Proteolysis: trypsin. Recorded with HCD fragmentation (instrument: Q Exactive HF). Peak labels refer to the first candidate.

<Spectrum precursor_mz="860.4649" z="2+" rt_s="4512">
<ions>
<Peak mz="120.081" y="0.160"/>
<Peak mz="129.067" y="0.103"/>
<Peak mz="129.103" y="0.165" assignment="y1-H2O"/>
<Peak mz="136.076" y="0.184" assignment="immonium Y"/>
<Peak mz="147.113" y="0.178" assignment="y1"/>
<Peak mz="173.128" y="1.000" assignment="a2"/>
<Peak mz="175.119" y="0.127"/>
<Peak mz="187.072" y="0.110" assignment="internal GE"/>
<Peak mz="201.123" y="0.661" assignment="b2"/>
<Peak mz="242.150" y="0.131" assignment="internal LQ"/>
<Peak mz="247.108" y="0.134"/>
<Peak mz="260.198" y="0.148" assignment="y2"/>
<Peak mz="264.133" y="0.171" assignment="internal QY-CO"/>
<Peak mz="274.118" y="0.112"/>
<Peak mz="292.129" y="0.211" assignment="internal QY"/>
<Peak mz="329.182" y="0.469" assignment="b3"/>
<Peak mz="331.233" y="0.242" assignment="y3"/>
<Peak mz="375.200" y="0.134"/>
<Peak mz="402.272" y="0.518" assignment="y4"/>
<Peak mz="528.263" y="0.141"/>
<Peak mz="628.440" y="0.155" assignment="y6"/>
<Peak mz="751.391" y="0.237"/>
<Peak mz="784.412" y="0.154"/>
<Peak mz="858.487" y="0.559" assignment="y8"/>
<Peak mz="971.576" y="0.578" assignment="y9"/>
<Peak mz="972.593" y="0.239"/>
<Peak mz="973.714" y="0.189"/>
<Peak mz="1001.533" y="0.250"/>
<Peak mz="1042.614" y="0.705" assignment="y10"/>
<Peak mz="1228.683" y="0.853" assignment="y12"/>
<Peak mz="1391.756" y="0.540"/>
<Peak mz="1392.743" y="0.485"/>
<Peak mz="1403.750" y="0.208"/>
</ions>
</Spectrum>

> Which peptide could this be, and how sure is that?
SLQYGEALDDLLAAIK
Probability correct: 99%

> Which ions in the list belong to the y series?
y1, y2, y3, y4, y6, y8, y9, y10 and y12.

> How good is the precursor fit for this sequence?
The m/z calculates to 860.4618, so the error is +3.6 ppm.

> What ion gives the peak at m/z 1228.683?
mz=1228.683; ion=y12; description=the last 12 residues (GEALDDLLAAIK), charge 1+

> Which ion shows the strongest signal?
The ion at m/z 173.128 is a2, corresponding to the first 2 residues (SL), charge 1+, minus CO.